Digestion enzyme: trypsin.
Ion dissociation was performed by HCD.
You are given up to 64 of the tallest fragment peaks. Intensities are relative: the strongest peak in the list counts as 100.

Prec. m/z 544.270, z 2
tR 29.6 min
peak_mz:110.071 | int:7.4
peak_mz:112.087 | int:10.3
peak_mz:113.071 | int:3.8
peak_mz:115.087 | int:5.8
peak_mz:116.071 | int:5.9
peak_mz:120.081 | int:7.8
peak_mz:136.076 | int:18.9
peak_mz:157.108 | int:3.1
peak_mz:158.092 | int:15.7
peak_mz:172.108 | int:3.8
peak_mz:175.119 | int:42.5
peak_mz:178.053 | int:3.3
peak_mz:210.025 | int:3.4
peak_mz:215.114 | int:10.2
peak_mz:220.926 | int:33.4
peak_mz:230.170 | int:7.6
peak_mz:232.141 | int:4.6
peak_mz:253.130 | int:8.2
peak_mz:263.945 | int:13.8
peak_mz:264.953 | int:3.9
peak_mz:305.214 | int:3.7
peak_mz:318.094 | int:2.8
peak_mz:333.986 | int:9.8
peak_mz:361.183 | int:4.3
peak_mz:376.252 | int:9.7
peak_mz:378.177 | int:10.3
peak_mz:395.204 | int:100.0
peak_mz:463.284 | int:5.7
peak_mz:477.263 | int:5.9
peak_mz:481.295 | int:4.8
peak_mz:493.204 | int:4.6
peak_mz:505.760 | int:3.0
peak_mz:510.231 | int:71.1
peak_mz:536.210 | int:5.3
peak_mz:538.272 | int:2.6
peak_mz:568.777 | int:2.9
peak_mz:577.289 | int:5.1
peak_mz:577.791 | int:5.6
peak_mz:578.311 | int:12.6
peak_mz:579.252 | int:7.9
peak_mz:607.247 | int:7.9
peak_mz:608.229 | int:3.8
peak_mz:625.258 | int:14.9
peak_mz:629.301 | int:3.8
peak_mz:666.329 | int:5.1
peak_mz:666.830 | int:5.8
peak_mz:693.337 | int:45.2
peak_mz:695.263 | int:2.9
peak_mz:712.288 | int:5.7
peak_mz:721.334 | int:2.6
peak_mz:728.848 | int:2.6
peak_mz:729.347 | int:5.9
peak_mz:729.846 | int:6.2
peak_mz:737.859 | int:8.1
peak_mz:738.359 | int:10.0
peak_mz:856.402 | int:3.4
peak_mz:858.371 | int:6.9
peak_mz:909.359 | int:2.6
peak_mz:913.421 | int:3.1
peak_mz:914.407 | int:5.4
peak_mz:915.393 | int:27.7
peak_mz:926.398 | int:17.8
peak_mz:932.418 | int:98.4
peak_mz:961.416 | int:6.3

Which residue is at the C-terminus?
Arginine, i.e. R.

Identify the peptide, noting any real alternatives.
[TMTpro]-ASN[Deamidated]DYGR
Confidence: 0.99

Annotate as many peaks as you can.
112.087 immonium R-NH3; 136.076 immonium Y; 157.108 y1-H2O; 158.092 y1-NH3; 175.119 y1; 215.114 y2-NH3; 232.141 y2; 305.214 cleaved tag; 318.094 int SN[Deamidated]D; 376.252 b1; 378.177 y3-NH3; 395.204 y3; 463.284 b2; 493.204 y4-NH3; 510.231 y4; 578.311 b3; 607.247 y5-H2O; 608.229 y5-NH3; 625.258 y5; 693.337 b4; 695.263 y6-NH3; 712.288 y6; 856.402 b5; 913.421 b6

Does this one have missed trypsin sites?
None were missed.

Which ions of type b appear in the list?
b1, b2, b3, b4, b5 and b6.

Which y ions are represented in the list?
y1, y2, y3, y4, y5 and y6.